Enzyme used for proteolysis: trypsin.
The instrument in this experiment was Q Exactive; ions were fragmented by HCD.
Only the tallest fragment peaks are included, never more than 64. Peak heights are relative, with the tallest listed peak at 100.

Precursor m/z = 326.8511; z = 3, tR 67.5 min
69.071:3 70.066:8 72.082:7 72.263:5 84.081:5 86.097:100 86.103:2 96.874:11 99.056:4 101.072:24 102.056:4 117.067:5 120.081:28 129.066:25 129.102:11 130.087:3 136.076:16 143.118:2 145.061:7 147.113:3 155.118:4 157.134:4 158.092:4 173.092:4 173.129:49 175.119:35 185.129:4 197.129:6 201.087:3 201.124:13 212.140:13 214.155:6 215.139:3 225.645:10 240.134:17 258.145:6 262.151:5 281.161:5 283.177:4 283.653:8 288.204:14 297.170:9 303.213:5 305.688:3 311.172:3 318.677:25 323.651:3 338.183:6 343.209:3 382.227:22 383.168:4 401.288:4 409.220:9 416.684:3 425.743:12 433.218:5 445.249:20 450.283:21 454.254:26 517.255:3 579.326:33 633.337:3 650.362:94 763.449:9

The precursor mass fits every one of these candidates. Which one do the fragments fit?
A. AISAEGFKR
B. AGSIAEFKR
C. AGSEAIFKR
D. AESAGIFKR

Answer: B, AGSIAEFKR. For the b and y ions, the match counts are 7 for A, 11 for B, 9 for C and 6 for D.

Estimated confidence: secure
Annotated peaks:
84.081 Imm-K-NH3
86.097 Imm-L/I
101.072 a2
102.056 Imm-E
117.067 int GS-CO
120.081 Imm-F
129.066 b2
145.061 int GS
157.134 int IA-CO
158.092 y1-NH3
173.092 int AE-CO
173.129 int SI-CO
175.119 y1
185.129 int IA
201.087 int AE
201.124 int SI
225.645 y3++
240.134 int GSI-H2O
258.145 int GSI
281.161 y4-H2O++
303.213 y2
311.172 b4-H2O
382.227 y6++
425.743 y7++
445.249 y8-H2O++
450.283 y3
454.254 y8++
579.326 y4
633.337 y5-NH3
650.362 y5
763.449 y6